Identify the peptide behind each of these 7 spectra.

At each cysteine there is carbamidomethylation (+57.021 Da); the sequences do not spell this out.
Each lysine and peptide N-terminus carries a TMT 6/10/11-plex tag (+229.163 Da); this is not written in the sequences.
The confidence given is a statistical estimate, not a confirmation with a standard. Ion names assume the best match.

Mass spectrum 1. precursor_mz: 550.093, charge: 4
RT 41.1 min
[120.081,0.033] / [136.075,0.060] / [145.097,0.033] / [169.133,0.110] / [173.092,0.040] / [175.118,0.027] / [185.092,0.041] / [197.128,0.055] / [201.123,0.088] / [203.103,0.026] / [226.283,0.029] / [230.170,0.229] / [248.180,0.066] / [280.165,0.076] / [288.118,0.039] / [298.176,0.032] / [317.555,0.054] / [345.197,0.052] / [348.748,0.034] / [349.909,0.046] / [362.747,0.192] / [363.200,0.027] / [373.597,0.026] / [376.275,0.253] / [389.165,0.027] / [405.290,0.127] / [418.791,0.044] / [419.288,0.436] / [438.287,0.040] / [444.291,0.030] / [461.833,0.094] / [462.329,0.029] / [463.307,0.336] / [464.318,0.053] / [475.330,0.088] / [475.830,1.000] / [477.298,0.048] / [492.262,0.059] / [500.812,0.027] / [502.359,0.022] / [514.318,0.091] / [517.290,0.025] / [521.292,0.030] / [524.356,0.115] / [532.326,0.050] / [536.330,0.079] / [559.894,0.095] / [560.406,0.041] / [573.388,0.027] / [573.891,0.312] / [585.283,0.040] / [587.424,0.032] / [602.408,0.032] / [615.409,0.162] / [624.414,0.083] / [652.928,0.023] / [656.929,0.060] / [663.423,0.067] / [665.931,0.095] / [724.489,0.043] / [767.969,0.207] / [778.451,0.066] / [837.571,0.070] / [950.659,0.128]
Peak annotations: 376.275 -> y1+; 463.307 -> y2+; 663.423 -> y4+; 778.451 -> y5+; 587.424 -> b1+; 724.489 -> b2+; 362.747 -> b2++; 837.571 -> b3+; 419.288 -> b3++; 950.659 -> b4+; 475.830 -> b4++; 317.555 -> b4+++; 524.356 -> b5++; 349.909 -> b5+++; 573.891 -> b6++; 624.414 -> b7++; 767.969 -> b10++; 532.326 -> y3-H2O+; 517.290 -> y8-H2O++; 615.409 -> b7-H2O++; 665.931 -> b8-H2O++; 145.097 -> internal-TA-CO; 169.133 -> internal-PV-CO; 173.092 -> internal-TA; 185.092 -> internal-TT-H2O; 197.128 -> internal-PV; 201.123 -> internal-VT; 203.103 -> internal-TT; 280.165 -> internal-PVT-H2O; 288.118 -> internal-TAD; 298.176 -> internal-PVT; 389.165 -> internal-TTAD; 585.283 -> internal-PVTTAD; 230.170 -> whole tag
First choice: KHLLPVTTADLSSK (prob. 0.99)
PTMs: only the fixed ones
Chemical formula: C91[13C]12H176N21[15N]3O27
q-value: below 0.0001
Measured neutral mass: 2196.343 Da
Residues whose order the peaks leave open: T8-A9, L11-S12

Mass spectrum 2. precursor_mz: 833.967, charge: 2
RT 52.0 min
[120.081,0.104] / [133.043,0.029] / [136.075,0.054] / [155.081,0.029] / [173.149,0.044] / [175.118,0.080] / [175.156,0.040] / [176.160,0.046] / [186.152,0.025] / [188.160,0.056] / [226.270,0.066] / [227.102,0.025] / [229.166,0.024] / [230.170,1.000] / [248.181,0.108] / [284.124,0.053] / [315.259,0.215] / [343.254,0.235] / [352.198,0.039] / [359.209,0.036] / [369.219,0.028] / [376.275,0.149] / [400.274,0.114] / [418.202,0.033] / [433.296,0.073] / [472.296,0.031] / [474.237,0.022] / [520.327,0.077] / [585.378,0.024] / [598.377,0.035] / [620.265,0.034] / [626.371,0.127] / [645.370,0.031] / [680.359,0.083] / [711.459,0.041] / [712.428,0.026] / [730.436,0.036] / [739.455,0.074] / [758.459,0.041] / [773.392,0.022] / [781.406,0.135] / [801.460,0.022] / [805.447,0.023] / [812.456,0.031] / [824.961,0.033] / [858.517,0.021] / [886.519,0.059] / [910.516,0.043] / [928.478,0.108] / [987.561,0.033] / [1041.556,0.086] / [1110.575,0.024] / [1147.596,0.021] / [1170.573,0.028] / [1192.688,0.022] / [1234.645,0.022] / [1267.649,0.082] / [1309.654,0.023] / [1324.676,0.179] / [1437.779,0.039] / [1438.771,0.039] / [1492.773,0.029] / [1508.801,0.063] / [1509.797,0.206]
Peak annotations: 376.275 -> y1+; 433.296 -> y2+; 520.327 -> y3+; 680.359 -> y4+; 781.406 -> y5+; 928.478 -> y6+; 1041.556 -> y7+; 1267.649 -> y9+; 1324.676 -> y10+; 343.254 -> b1+; 400.274 -> b2+; 626.371 -> b4+; 739.455 -> b5+; 886.519 -> b6+; 987.561 -> b7+; 1147.596 -> b8+; 1234.645 -> b9+; 315.259 -> a1+; 598.377 -> a4+; 711.459 -> a5+; 824.961 -> prec-H2O++; 155.081 -> internal-GP; 227.102 -> internal-PE; 284.124 -> internal-GPE; 120.081 -> immonium F; 133.043 -> immonium C(cam); 230.170 -> whole tag
First choice: IGPELFTCSGK (prob. 0.99)
PTMs: only the fixed ones
Chemical formula: C69[13C]8H125N15[15N]2O21S
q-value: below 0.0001
Measured neutral mass: 1665.919 Da
Residues whose order the peaks leave open: P3-E4

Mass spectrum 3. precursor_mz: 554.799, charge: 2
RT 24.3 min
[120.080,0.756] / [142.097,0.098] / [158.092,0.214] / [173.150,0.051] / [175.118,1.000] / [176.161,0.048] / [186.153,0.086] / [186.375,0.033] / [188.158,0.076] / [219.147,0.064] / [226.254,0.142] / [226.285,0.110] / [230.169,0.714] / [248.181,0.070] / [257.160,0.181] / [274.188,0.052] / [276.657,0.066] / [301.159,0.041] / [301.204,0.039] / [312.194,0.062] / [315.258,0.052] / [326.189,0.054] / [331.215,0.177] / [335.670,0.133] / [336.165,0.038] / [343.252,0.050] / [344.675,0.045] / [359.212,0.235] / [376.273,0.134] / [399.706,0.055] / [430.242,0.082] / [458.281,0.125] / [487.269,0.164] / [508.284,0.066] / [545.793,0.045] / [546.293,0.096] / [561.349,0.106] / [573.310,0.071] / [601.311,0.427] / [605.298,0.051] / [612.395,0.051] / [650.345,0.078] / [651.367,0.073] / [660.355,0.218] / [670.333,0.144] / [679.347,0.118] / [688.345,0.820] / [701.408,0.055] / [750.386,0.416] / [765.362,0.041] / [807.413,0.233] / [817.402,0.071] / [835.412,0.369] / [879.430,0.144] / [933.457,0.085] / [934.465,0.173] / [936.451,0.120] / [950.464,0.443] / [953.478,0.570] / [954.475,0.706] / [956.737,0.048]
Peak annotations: 175.118 -> y1+; 274.188 -> y2+; 508.284 -> y4+; 679.347 -> y6+; 750.386 -> y7+; 359.212 -> b1+; 430.242 -> b2+; 487.269 -> b3+; 601.311 -> b4+; 688.345 -> b5+; 835.412 -> b6+; 934.465 -> b7+; 158.092 -> y1-NH3+; 257.160 -> y2-NH3+; 605.298 -> y5-NH3+; 670.333 -> b5-H2O+; 817.402 -> b6-H2O+; 331.215 -> a1+; 807.413 -> a6+; 545.793 -> prec-H2O++; 546.293 -> prec-NH3++; 120.080 -> immonium F; 230.169 -> whole tag
First choice: EAGNSFVR (prob. 0.99)
PTMs: only the fixed ones
Chemical formula: C45[13C]4H78N13[15N]O15
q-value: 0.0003
Measured neutral mass: 1107.583 Da
Residues whose order the peaks leave open: none

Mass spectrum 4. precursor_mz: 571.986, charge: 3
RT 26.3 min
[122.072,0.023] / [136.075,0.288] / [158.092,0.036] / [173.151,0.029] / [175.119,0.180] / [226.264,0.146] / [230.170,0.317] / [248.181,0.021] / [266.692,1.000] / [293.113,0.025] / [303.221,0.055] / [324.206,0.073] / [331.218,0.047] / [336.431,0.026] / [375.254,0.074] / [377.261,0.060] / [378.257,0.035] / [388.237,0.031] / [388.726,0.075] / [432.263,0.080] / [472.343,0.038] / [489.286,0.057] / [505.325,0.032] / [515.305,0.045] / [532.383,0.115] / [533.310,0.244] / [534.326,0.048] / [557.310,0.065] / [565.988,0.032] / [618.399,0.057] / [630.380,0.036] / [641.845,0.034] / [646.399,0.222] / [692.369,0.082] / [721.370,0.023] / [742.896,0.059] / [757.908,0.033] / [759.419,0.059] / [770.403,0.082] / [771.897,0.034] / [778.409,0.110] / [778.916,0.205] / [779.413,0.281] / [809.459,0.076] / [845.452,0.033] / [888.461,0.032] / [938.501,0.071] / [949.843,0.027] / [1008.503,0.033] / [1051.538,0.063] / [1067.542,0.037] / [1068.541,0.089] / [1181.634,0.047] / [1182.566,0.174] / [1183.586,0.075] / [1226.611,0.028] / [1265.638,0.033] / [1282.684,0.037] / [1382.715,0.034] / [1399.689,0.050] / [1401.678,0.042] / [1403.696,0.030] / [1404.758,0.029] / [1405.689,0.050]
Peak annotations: 175.119 -> y1+; 532.383 -> y2+; 266.692 -> y2++; 324.206 -> y3++; 388.726 -> y4++; 1068.541 -> y6+; 1181.634 -> y7+; 1282.684 -> y8+; 641.845 -> y8++; 692.369 -> y9++; 331.218 -> b1+; 432.263 -> b2+; 533.310 -> b3+; 646.399 -> b4+; 809.459 -> b5+; 938.501 -> b6+; 1067.542 -> b7+; 1182.566 -> b8+; 158.092 -> y1-NH3+; 630.380 -> y3-NH3+; 759.419 -> y4-NH3+; 888.461 -> y5-NH3+; 515.305 -> b3-H2O+; 303.221 -> a1+; 618.399 -> a4+; 565.988 -> prec-H2O+++; 293.113 -> internal-YE; 136.075 -> immonium Y; 230.170 -> whole tag
First choice: TTTIYEEDKR (prob. 0.99)
PTMs: only the fixed ones
Chemical formula: C69[13C]8H126N16[15N]2O25
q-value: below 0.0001
Measured neutral mass: 1712.936 Da
Residues whose order the peaks leave open: none

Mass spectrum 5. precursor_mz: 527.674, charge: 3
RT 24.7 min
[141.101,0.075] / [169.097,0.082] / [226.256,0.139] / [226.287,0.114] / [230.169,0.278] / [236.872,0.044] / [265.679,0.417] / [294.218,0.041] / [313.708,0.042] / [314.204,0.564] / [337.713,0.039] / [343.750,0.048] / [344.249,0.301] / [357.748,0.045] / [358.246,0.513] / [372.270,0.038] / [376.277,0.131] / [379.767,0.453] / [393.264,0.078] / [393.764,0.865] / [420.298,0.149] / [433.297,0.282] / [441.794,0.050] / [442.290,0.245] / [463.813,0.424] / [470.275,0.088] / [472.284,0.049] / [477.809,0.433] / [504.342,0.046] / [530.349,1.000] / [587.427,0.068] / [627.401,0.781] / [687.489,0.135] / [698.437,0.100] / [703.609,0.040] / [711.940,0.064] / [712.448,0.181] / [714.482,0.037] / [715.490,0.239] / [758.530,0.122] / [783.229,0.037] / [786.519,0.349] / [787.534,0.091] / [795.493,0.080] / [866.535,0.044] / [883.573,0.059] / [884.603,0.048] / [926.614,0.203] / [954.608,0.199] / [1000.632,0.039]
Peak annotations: 376.277 -> y1+; 433.297 -> y2+; 530.349 -> y3+; 265.679 -> y3++; 627.401 -> y4+; 314.204 -> y4++; 698.437 -> y5+; 795.493 -> y6+; 866.535 -> y7+; 587.427 -> b1+; 294.218 -> b1++; 715.490 -> b3+; 358.246 -> b3++; 786.519 -> b4+; 393.764 -> b4++; 883.573 -> b5+; 442.290 -> b5++; 954.608 -> b6+; 477.809 -> b6++; 687.489 -> a3+; 758.530 -> a4+; 926.614 -> a6+; 141.101 -> internal-AP-CO; 169.097 -> internal-AP; 230.169 -> whole tag
First choice: KGAAPAPPGK (prob. 0.99)
PTMs: only the fixed ones
Chemical formula: C64[13C]12H128N15[15N]3O17
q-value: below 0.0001
Measured neutral mass: 1580.000 Da
Residues whose order the peaks leave open: G2-A3

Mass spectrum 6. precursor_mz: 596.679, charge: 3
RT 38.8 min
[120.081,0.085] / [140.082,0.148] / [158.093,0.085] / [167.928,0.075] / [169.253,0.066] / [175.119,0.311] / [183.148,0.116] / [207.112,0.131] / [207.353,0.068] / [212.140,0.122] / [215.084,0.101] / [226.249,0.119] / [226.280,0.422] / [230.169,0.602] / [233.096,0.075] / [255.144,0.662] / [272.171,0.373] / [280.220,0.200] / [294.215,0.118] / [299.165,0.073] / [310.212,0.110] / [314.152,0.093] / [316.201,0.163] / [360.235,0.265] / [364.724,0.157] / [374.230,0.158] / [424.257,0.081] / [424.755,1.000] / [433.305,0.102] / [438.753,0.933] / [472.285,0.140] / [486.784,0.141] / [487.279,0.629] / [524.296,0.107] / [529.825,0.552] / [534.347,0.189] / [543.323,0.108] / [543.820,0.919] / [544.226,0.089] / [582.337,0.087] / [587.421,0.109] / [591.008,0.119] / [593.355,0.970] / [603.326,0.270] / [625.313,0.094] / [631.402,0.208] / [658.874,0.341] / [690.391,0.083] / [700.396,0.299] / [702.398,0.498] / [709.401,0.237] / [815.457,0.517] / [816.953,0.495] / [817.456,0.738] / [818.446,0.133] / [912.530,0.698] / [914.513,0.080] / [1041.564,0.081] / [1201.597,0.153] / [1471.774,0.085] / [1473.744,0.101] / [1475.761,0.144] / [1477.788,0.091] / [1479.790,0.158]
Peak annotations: 175.119 -> y1+; 272.171 -> y2+; 472.285 -> y4+; 603.326 -> y5+; 702.398 -> y6+; 912.530 -> y8+; 1041.564 -> y9+; 1201.597 -> y10+; 587.421 -> b1+; 294.215 -> b1++; 374.230 -> b2++; 438.753 -> b3++; 487.279 -> b4++; 543.820 -> b5++; 593.355 -> b6++; 658.874 -> b7++; 709.401 -> b8++; 158.093 -> y1-NH3+; 255.144 -> y2-NH3+; 700.396 -> b8-H2O++; 591.008 -> prec-NH3+++; 215.084 -> internal-MT-H2O; 233.096 -> internal-MT; 310.212 -> internal-PIV; 230.169 -> whole tag
First choice: KCEPIVMTVPR (prob. 0.99)
PTMs: only the fixed ones
Chemical formula: C73[13C]8H140N18[15N]2O20S2
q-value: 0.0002
Measured neutral mass: 1787.015 Da
Residues whose order the peaks leave open: none

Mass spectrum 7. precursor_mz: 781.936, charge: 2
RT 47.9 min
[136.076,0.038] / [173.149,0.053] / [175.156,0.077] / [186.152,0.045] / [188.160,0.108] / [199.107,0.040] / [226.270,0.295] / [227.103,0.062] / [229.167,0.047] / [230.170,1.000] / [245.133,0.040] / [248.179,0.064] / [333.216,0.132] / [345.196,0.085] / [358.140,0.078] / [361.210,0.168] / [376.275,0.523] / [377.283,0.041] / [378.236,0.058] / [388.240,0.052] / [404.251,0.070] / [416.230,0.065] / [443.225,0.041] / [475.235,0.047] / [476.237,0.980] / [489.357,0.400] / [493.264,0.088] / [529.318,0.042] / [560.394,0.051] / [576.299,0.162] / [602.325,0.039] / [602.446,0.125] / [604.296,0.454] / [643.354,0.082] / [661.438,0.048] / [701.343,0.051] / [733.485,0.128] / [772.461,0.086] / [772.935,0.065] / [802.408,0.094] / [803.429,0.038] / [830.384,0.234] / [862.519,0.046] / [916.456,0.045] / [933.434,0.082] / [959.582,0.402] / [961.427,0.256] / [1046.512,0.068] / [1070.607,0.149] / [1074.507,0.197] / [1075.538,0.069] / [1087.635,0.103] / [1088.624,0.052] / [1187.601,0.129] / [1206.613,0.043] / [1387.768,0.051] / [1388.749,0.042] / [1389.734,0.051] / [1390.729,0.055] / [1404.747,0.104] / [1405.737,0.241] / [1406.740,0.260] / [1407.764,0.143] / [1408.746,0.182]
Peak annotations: 376.275 -> y1+; 489.357 -> y2+; 602.446 -> y3+; 733.485 -> y4+; 862.519 -> y5+; 959.582 -> y6+; 1087.635 -> y7+; 361.210 -> b1+; 476.237 -> b2+; 604.296 -> b3+; 701.343 -> b4+; 830.384 -> b5+; 961.427 -> b6+; 1074.507 -> b7+; 1187.601 -> b8+; 1070.607 -> y7-NH3+; 333.216 -> a1+; 576.299 -> a3+; 933.434 -> a6+; 1046.512 -> a7+; 772.935 -> prec-H2O++; 199.107 -> internal-PE-CO; 227.103 -> internal-PE; 245.133 -> internal-MI; 358.140 -> internal-PEM; 230.170 -> whole tag
First choice: MDQPEMILK (prob. 0.99)
PTMs: only the fixed ones
Chemical formula: C63[13C]8H121N13[15N]2O19S2
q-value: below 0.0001
Measured neutral mass: 1561.857 Da
Residues whose order the peaks leave open: none

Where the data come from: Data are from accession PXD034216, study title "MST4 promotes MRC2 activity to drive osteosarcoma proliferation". The analysed material came from Homo sapiens. The sample was digested using trypsin. Fragmentation by HCD; spectra measured on Orbitrap Fusion.